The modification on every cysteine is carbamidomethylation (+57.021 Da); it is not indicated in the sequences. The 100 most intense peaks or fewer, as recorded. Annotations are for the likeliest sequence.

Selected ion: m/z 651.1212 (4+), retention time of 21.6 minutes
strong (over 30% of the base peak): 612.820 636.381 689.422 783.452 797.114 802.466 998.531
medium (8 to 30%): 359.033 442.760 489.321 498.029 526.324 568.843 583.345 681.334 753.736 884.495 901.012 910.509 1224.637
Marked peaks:
- y4, 489.321
- y5, 636.381
- y6, 783.452
- y7, 884.495
- y7(2+), 442.760
- y8, 998.531
- y10, 1224.637
- y10(2+), 612.820
- y21(3+), 797.114
- b13(2+), 689.422
- b15(2+), 802.466
- b17-H2O(2+), 901.012
Proposed peptides: {"LVGQIAKRQAVVNPENTFFSVKR": 0.90}
Calculated mass: 2600.4551 Da; Matched intensity: 80%; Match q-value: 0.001; Precursor neutral mass: 2600.456 Da; Stretches of unproven order: L1-V2, G3-N13, P14-E15, S20-R23

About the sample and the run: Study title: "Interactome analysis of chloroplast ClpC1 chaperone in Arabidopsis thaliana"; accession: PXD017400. Sample from Arabidopsis thaliana. Experimental condition: material: rosette leaf, StrepTactin affinity eluate. Peptides were generated by digestion with trypsin. Tandem mass spectra were obtained on Q Exactive.